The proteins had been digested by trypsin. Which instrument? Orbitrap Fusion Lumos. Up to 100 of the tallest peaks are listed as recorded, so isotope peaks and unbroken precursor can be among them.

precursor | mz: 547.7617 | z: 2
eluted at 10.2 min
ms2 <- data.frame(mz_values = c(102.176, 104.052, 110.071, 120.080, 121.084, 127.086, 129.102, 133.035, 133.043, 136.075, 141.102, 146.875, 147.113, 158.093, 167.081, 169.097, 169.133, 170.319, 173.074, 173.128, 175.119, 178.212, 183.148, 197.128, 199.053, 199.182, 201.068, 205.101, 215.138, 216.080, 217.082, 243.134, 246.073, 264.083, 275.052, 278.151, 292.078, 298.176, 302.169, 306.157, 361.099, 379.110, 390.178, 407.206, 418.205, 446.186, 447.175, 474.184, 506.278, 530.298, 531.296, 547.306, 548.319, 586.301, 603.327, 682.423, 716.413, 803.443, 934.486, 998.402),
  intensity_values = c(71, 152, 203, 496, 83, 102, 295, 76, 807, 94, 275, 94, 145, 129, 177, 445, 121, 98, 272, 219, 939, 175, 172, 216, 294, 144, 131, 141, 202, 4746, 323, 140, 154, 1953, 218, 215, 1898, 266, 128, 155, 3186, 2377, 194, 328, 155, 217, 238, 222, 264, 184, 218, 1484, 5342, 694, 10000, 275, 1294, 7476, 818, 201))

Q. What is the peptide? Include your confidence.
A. C(cam)MSIPVTMR
Est. probability: 99%
Competing matches: nothing close

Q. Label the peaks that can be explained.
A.
ion	m/z
y1 +R	175.119
y2 +M	306.157
y3 +T	407.206
y4 +V	506.278
y5 +P	603.327
y5++	302.169
y6 +I	716.413
y7 +S	803.443
y8 +M	934.486
b2 +C(cam)M	292.078
b3 +S	379.110
y1-NH3	158.093
y3-NH3	390.178
y5-NH3	586.301
b3-H2O	361.099
b4-H2O	474.184
a1	133.043
a2	264.083
internal PV-CO	169.133
internal PV	197.128
internal SIP	298.176
imm M	104.052